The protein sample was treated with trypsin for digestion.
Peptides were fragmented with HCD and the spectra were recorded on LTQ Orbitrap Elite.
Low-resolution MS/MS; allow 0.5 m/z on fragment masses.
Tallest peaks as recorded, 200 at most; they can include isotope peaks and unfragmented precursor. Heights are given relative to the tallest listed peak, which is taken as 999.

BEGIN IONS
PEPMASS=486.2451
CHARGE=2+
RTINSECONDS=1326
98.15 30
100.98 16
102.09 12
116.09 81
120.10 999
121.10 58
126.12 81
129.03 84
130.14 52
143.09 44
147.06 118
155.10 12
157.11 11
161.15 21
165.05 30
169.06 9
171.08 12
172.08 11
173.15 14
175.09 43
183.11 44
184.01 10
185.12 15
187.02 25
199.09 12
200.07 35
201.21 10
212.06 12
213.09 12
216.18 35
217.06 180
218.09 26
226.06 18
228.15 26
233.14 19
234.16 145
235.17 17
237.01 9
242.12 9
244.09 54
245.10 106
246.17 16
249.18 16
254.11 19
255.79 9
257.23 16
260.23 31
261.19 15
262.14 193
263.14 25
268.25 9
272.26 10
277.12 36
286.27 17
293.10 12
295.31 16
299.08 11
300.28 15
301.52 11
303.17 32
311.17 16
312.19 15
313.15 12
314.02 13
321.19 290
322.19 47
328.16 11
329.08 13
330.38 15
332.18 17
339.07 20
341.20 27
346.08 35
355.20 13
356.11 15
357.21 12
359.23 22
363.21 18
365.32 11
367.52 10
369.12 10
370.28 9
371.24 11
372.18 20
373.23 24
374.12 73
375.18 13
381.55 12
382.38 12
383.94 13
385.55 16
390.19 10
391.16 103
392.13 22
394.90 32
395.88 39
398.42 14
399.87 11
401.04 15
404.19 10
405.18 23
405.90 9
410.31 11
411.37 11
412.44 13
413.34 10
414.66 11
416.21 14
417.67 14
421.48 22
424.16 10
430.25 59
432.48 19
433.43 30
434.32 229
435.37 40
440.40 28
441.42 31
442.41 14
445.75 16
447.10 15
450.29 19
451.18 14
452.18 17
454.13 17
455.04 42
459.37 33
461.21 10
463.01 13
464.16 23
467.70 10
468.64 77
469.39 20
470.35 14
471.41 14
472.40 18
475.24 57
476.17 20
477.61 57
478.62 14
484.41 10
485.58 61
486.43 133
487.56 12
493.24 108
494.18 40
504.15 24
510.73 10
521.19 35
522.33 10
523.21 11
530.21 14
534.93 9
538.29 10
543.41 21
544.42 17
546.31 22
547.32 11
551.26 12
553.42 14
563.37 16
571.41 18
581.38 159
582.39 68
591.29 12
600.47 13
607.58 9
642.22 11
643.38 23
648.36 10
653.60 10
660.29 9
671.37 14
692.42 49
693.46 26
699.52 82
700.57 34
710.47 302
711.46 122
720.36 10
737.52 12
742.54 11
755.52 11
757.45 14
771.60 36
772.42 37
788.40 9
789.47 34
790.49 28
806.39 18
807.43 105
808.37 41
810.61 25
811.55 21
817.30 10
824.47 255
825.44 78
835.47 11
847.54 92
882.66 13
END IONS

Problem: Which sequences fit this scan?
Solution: FNEFISSK - 0.99

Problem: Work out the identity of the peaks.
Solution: 147.06 y1; 321.19 y3; 434.32 y4; 581.38 y5; 710.47 y6; 824.47 y7; 262.14 b2; 391.16 b3; 825.44 b7; 216.18 y2-H2O; 217.06 y2-NH3; 303.17 y3-H2O; 692.42 y6-H2O; 244.09 b2-H2O; 245.10 b2-NH3; 373.23 b3-H2O; 374.12 b3-NH3; 521.19 b4-NH3; 234.16 y2 or a2; 807.43 b7-H2O or y7-NH3; 375.18 b3-NH3 iso1; 392.13 b3 iso1; 435.37 y4 iso1; 522.33 b4-NH3 iso1; 582.39 y5 iso1; 711.46 y6 iso1

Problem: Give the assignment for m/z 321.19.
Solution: The signal at m/z 321.19 is annotated y3: the last 3 residues (SSK), charge 1+.

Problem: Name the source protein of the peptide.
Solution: 6,7-dimethyl-8-ribityllumazine synthase (ribH, B8I3K7, Ruminiclostridium cellulolyticum), residues 24 to 31.

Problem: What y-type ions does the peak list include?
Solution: y1, y3, y4, y5, y6 and y7.

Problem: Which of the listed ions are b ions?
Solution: b2, b3 and b7.